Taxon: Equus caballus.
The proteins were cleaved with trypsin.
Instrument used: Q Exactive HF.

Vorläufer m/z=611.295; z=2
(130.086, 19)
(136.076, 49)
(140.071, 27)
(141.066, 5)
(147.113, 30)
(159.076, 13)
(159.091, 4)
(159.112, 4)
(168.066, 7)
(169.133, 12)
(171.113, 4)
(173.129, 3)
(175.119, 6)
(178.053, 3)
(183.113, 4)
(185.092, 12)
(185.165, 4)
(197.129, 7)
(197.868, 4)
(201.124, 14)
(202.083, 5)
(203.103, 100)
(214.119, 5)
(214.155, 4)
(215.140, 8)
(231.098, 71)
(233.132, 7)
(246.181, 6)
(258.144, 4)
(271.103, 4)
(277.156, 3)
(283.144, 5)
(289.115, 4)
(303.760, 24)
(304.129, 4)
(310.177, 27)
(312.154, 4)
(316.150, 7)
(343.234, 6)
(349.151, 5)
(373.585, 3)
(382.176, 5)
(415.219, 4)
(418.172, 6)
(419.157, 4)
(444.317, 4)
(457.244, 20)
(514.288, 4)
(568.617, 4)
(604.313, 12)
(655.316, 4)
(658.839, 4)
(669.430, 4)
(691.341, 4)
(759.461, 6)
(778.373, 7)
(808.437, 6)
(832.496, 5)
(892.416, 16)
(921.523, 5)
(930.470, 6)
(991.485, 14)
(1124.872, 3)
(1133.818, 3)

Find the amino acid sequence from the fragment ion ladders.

For the precursor at m/z 611.295 in charge state 2+, the neutral mass is 1220.575 Da.

y ladder as read from the C-terminus, with water plus a proton (19.018) as the base:
y1 147.113: +128.095 = K
y2 310.177: +163.064 = Y
y3 457.244: +147.067 = F
y4 604.313: +147.069 = F
y5 691.341: +87.028 = S
y6 778.373: +87.032 = S
y7 892.416: +114.043 = N
y8 991.485: +99.069 = V
Gap from the last y ion to MH+: 230.10 = a gap (could be E + T, or M + V, in either order)

So far the sequence reads [230.10]VNSSFFYK, with masses in place of the unread parts.

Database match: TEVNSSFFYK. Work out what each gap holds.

The gap of 230.10 is TE, calculated 230.090.
Its calculated mass is 1220.571 Da, and the precursor gives 1220.575.

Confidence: 0.99
Peak annotations: 147.113 -> y1; 310.177 -> y2; 457.244 -> y3; 604.313 -> y4; 691.341 -> y5; 778.373 -> y6; 892.416 -> y7; 991.485 -> y8; 231.098 -> b2; 130.086 -> y1-NH3; 312.154 -> b3-H2O; 203.103 -> a2; 202.083 -> int(NS); 214.119 -> int(VN); 271.103 -> int(NSS-H2O); 289.115 -> int(NSS); 382.176 -> int(SFF); 136.076 -> imm. Y